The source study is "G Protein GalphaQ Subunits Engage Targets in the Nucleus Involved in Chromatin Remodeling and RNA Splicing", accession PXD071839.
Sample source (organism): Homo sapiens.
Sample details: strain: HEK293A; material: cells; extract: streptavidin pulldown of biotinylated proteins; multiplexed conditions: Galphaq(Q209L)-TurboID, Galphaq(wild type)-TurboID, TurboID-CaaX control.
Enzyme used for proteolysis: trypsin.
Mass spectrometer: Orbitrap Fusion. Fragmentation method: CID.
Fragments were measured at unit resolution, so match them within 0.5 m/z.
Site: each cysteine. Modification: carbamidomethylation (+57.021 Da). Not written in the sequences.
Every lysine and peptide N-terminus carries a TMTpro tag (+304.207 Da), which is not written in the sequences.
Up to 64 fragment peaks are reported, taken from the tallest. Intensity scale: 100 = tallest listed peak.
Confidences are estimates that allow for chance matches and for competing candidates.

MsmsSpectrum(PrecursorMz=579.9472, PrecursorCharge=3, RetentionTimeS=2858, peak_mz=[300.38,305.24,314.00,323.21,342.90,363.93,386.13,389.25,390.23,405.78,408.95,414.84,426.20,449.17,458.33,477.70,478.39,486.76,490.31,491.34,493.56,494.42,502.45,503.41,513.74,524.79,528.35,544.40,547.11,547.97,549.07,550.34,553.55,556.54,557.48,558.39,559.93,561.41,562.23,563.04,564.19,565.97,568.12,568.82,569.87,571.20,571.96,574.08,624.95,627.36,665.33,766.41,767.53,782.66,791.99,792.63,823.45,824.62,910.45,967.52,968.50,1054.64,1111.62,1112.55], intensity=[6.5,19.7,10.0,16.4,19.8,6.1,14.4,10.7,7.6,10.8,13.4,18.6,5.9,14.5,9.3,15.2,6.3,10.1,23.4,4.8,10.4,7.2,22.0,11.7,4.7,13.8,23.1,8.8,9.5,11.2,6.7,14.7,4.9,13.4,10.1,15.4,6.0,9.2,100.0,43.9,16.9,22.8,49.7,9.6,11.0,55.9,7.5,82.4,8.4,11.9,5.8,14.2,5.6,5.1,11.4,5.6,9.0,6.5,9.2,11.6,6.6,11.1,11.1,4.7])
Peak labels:
342.90: b(4)++
386.13: b(5)++
389.25: y(4)-NH3
414.84: b(6)++
458.33: b(7)++
486.76: b(8)++
490.31: b(2)
491.34: b(2) M+1
556.54: y(12)++
562.23: y(6)-H2O
563.04: y(6)-H2O M+1
571.20: b(9)-H2O++ or b(9)-NH3++
574.08: prec-H2O+++
624.95: y(13)++
627.36: b(3)
766.41: y(7)
767.53: y(7) M+1
782.66: b(14)++
823.45: y(8)
910.45: y(9)
967.52: y(10)
968.50: y(10) M+1
1054.64: y(11)
1111.62: y(12)
1112.55: y(12) M+1
Rank 1: GQHGSGSGWSSSSGR
Confidence: firm
Other candidates: none
PTMs: only the fixed ones
Elemental formula: C64[13C]7H109N23[15N]2O26
Calculated monoisotopic mass: 1736.8151 Da
Precursor error: +2.7 ppm
Cleavages seen: 8 of 14
Protein: Hornerin (HRNR, Q86YZ3)
Cleavage: one end was not made by the enzyme
Stretches of unproven order: G1-Q2, W9-G14